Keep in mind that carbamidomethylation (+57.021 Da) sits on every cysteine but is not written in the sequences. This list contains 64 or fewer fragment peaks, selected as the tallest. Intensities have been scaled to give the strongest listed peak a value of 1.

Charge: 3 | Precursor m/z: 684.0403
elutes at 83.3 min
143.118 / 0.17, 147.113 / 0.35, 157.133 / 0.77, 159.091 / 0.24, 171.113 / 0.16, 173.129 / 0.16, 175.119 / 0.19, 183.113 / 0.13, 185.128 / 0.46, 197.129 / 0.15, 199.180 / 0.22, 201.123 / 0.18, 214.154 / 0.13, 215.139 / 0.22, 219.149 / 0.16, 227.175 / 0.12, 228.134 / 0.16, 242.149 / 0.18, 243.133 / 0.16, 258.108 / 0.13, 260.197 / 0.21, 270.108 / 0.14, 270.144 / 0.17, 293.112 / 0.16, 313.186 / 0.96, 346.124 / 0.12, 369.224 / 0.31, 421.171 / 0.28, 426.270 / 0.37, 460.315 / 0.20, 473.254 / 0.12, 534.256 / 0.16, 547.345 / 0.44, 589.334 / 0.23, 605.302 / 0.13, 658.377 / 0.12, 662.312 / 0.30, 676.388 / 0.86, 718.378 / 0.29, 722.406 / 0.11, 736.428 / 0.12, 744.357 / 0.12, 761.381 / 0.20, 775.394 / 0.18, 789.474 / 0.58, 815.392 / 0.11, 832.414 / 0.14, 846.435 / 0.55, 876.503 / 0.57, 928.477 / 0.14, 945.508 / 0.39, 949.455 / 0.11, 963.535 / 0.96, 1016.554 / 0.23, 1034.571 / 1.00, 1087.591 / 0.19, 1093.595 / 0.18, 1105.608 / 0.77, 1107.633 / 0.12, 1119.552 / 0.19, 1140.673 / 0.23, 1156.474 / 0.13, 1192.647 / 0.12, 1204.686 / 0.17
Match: AIQIYEQVAASSLESSLLK
ID confidence: very high
Modifications: none
Chemical formula: C91H152N22O31
Monoisotopic mass: 2049.0994 Da
Error: -0.2 ppm
Explained intensity: 74%
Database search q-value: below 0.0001
Protein match: Soluble NSF attachment protein (A0A7M7QDW3)
Location: 178-196
Order not fixed by the main ion series: A1-I2, S16-L17
Assigned peaks:
| m/z | ion |
|---|---|
| 147.113 | y1 |
| 260.197 | y2 |
| 460.315 | y4 |
| 547.345 | y5 |
| 676.388 | y6 |
| 789.474 | y7 |
| 876.503 | y8 |
| 963.535 | y9 |
| 1034.571 | y10 |
| 1105.608 | y11 |
| 1204.686 | y12 |
| 185.128 | b2 |
| 313.186 | b3 |
| 426.270 | b4 |
| 589.334 | b5 |
| 718.378 | b6 |
| 846.435 | b7 |
| 945.508 | b8 |
| 658.377 | y6-H2O |
| 928.477 | b8-NH3 |
| 157.133 | a2 |
| 143.118 | internal-VA-CO |
| 171.113 | internal-VA |
| 173.129 | internal-SL-CO |
| 183.113 | internal-SL-H2O |
| 199.180 | internal-LL-CO |
| 201.123 | internal-SL |
| 214.154 | internal-IQ-CO |
| 215.139 | internal-LE-CO |
| 227.175 | internal-LL |
| 228.134 | internal-QV |
| 242.149 | internal-IQ |
| 243.133 | internal-LE |
| 258.108 | internal-EQ |
| 293.112 | internal-YE |
| 421.171 | internal-YEQ |
| 534.256 | internal-QIYE |

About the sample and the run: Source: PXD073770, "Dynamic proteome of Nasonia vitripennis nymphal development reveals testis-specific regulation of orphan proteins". Biological source: Nasonia vitripennis. Digestion of the proteins employed trypsin. The measurements were made on Q Exactive HF.